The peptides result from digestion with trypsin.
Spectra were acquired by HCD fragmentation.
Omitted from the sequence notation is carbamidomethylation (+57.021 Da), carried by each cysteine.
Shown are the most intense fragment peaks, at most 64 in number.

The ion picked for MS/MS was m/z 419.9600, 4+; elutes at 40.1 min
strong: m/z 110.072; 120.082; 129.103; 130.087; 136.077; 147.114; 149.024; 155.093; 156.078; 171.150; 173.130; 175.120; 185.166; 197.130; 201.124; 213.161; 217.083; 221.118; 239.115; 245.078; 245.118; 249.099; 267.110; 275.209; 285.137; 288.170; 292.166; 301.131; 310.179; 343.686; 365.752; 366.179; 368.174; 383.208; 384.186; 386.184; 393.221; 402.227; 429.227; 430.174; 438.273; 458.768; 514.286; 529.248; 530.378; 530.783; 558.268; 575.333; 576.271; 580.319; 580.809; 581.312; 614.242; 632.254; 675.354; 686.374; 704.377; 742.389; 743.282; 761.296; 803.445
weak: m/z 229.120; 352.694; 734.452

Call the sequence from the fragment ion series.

Neutral mass 1675.811 Da (precursor m/z 419.9600, 4+).

The y-ion series, read from the C-terminus, with a start of 19.018 (water plus a proton):
y1 147.114: +128.096 = K
y2 275.209: +128.095 = K
y3 438.273: +163.064 = Y
y4 575.333: +137.060 = H
y5 704.377: +129.044 = E
y6 803.445: +99.068 = V
From the last y ion up to MH+: 873.37 = unidentified residues

The b ladder begins at 1.007 (a proton) and is read from the N-terminus:
b2 285.137: +284.130 = a gap that could be F + H
b3 386.184: +101.047 = T
b5 632.254: +246.070 = a gap that could be D + M
b6 761.296: +129.042 = E

Across the two ladders, b 761.296 to the complement of y 803.445: 113.08 = L/I

What the steps support is [284.130]T[246.070]ELVEHYKK; they leave the rest open. L stands for leucine or isoleucine, which have the same mass.

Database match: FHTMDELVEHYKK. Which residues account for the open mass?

Gap 284.130 -> FH (284.127)
Gap 246.070 -> MD (246.067)
The peptide's calculated mass is 1675.803 Da.

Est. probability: 98%
Peak assignments: 110.07 -> imm(H); 120.08 -> imm(F); 129.10 -> y1-H2O; 130.09 -> y1-NH3; 136.08 -> imm(Y); 147.11 -> y1; 185.17 -> int. LV-CO; 201.12 -> int. VE-CO; 213.16 -> int. LV; 217.08 -> int. DE-CO; 229.12 -> int. VE; 239.12 -> int. HT; 245.08 -> int. DE; 249.10 -> int. EH-H2O; 267.11 -> int. EH; 275.21 -> y2; 285.14 -> b2; 288.17 -> y4(2+); 292.17 -> int. YK; 301.13 -> int. HY; 343.69 -> y5-H2O(2+); 352.69 -> y5(2+); 366.18 -> int. VEH; 368.17 -> b3-H2O; 386.18 -> b3; 393.22 -> y6-H2O(2+); 402.23 -> y6(2+); 429.23 -> int. HYK; 430.17 -> int. EHY; 438.27 -> y3; 458.77 -> y7(2+); 514.29 -> y8-H2O(2+); 558.27 -> int. EHYK; 575.33 -> y4; 580.81 -> y9(2+); 581.31 -> y9(2+) 13C; 614.24 -> b5-H2O; 632.25 -> b5; 704.38 -> y5; 743.28 -> b6-H2O; 761.30 -> b6; 803.45 -> y6